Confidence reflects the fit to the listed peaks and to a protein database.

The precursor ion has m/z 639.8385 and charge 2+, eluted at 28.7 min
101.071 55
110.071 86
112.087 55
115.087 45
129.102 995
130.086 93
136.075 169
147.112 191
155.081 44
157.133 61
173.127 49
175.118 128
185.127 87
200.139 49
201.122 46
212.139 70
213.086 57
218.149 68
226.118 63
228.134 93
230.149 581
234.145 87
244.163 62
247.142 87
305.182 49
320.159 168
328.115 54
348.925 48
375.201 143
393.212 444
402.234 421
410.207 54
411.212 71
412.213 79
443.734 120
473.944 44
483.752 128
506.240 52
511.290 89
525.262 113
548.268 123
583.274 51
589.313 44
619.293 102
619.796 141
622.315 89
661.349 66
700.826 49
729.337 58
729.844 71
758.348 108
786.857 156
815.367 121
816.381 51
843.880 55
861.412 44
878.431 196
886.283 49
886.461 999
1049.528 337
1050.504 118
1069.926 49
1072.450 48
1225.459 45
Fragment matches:
mz,ion
147.11,y1
234.15,y2
305.18,y3
548.27,y5
661.35,y6
886.46,y8
443.73,y8++
1049.53,y9
525.26,y9++
589.31,y10++
230.15,b2
393.21,b3
129.10,y1-H2O
130.09,y1-NH3
212.14,b2-H2O
375.20,b3-H2O
200.14,int(IN-CO)
226.12,int(PQ)
228.13,int(IN)
101.07,imm Q
136.08,imm Y
Suggested sequence: TKYPQINEASK, probability 99%
Mods: none
Calculated monoisotopic mass: 1277.6616 Da
Mass error: +0.7 ppm
Intensity explained: 57%
Bonds covered: 8 of 10
Source protein: DUF220 domain-containing protein (AXG93_3661s1430, A0A176VJI2)
Neutral mass: 1277.662 Da
Order not shown by the fragments: P4-Q5, N7-E8

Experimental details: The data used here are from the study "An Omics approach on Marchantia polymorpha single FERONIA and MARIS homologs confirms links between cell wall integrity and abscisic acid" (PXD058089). The sample was sourced from Marchantia polymorpha. Sample details: run type: fraction series; material: thallus with rhizoids; pooled conditions: Tak-1, Tak-2, Mpfer-1, Mpmri-1; extract: strong cation exchange fractionation; fraction: SCX fraction 7. Digestion: trypsin. Setup: Q Exactive Plus, HCD.